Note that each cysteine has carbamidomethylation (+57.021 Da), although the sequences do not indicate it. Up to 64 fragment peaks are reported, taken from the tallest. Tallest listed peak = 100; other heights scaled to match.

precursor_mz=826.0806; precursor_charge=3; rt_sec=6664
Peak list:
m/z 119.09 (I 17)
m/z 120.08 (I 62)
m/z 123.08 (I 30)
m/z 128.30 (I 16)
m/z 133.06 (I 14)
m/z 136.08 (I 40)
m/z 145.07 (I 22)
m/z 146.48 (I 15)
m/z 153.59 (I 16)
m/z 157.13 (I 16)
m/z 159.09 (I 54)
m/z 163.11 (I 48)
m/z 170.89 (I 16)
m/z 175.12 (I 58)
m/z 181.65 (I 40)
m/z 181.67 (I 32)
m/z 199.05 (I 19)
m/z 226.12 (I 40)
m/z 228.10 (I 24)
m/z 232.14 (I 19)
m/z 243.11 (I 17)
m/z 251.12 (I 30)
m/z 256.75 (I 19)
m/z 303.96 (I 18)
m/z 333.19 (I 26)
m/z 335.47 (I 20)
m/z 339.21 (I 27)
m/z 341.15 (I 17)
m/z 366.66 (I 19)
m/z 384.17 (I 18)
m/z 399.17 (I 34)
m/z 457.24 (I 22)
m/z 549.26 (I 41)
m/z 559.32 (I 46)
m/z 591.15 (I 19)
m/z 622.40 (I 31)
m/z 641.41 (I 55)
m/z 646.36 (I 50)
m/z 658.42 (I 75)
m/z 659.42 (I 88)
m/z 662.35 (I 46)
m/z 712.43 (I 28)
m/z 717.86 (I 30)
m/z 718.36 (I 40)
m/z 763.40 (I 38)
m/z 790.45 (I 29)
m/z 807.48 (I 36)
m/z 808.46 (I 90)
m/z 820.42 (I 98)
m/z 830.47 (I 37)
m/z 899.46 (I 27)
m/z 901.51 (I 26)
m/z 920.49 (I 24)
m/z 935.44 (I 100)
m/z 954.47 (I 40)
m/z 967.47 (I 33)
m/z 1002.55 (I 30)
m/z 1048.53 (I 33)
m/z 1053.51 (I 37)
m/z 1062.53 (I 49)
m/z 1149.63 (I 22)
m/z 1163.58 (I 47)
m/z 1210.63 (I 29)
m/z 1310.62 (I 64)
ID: ASSPGESPQLVIFDLDGTLTDSAR
Assignment confidence: 90%
Not ruled out: n/a
Molecular formula: C106H170N28O40
Monoisotopic mass: 2475.2129 Da
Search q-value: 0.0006
Measured neutral mass: 2475.220 Da
Fragment ions: 175.12 = y1, 333.19 = y3, 549.26 = y5, 662.35 = y6, 763.40 = y7, 820.42 = y8, 935.44 = y9, 1048.53 = y10, 1310.62 = y12, 954.47 = b10, 1053.51 = b11, 228.10 = b3-18, 339.21 = internal PQL, 120.08 = Imm-F

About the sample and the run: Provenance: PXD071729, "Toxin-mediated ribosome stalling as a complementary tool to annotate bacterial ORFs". The sample was prepared from Mycobacterium tuberculosis H37Rv. The protease here was trypsin. For these measurements the instrument was Orbitrap Eclipse.